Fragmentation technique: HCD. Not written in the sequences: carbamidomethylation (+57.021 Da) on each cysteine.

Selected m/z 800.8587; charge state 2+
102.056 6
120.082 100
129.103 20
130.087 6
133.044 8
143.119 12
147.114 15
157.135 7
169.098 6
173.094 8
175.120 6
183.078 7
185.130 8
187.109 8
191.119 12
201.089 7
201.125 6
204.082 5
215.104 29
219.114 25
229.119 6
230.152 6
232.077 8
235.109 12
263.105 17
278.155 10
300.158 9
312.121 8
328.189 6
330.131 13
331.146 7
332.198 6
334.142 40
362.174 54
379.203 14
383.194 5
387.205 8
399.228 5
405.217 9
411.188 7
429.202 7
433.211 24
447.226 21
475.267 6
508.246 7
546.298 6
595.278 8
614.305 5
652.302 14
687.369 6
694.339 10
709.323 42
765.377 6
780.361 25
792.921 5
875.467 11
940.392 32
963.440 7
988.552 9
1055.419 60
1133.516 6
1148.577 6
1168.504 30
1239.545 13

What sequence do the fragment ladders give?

The precursor, m/z 800.8587 with charge state 2+, has neutral mass 1599.703 Da.

The y series goes from the C-terminus, and its starting value is water plus a proton (19.018):
y1 147.114: +128.096 = K
y2 278.155: +131.041 = M
y3 379.203: +101.048 = T
y4 508.246: +129.043 = E
y5 595.278: +87.032 = S
y6 652.302: +57.024 = G
y7 709.323: +57.021 = G
y8 780.361: +71.038 = A
y9 940.392: +160.031 = C(+57.02)
y10 1055.419: +115.027 = D
y11 1168.504: +113.085 = L/I
y12 1239.545: +71.041 = A
Subtract the last y ion from the whole peptide (MH+): 361.17 = unidentified residues

In the b series, reading runs from the N-terminus and begins at a proton (1.007):
b2 215.104: +214.097 = a gap that may be D + V (this step gives no order)
b3 362.174: +147.070 = F
b4 433.211: +71.037 = A
b5 546.298: +113.087 = L/I

Together the steps give <gap 214.097>FALDCAGGSETMK, with each open stretch written as its mass. I and L are not distinguished.

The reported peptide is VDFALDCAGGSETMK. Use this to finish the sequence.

214.097 = VD (calculated 214.095)
Its calculated mass is 1599.691 Da, and the precursor gives 1599.703.

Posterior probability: 0.99
Assignments:
m/z 147.11: y1 +K
m/z 278.16: y2 +M
m/z 379.20: y3 +T
m/z 508.25: y4 +E
m/z 595.28: y5 +S
m/z 652.30: y6 +G
m/z 709.32: y7 +G
m/z 780.36: y8 +A
m/z 940.39: y9 +C
m/z 1055.42: y10 +D
m/z 1168.50: y11 +L
m/z 1239.55: y12 +A
m/z 215.10: b2 +VD
m/z 362.17: b3 +F
m/z 433.21: b4 +A
m/z 546.30: b5 +L
m/z 129.10: y1-H2O
m/z 130.09: y1-NH3
m/z 187.11: a2
m/z 405.22: a4
m/z 157.14: internal AL-CO
m/z 185.13: internal AL
m/z 191.12: internal FA-CO
m/z 201.13: internal LD-CO
m/z 204.08: internal CA-CO
m/z 219.11: internal FA
m/z 229.12: internal LD
m/z 232.08: internal CA
m/z 235.11: internal DF-CO
m/z 263.11: internal DF
m/z 300.16: internal ALD
m/z 332.20: internal FAL
m/z 334.14: internal DFA
m/z 447.23: internal DFAL
m/z 102.06: immonium E
m/z 120.08: immonium F
m/z 133.04: immonium C(cam)